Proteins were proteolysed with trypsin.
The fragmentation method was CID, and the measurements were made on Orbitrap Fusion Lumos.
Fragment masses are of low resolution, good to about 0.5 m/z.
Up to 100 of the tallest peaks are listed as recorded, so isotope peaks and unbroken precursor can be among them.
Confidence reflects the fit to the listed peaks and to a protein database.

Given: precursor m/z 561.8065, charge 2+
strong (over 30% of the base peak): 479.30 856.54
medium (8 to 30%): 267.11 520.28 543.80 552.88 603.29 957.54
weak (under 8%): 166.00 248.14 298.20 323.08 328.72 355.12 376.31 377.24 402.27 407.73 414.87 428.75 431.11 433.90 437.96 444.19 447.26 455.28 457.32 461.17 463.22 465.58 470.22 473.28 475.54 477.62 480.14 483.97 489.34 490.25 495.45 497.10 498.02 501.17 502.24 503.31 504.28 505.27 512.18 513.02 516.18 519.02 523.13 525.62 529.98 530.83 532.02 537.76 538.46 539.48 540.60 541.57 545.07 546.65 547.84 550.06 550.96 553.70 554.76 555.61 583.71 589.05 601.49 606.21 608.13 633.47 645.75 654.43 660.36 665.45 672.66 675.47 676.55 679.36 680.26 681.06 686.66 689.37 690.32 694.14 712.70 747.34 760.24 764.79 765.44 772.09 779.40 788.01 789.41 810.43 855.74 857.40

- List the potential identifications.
  [+229.1629]-EMLGPVTF
How sure: high, 99%

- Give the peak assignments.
  - 166.00: y1
- 267.11: y2
- 463.22: y4
- 490.25: b2
- 520.28: y5
- 552.88: precursor-18^2+
- 603.29: b3
- 633.47: y6
- 660.36: b4
- 856.54: b6
- 857.40: b6 iso1
- 957.54: b7

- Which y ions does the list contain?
  y1, y2, y4, y5 and y6.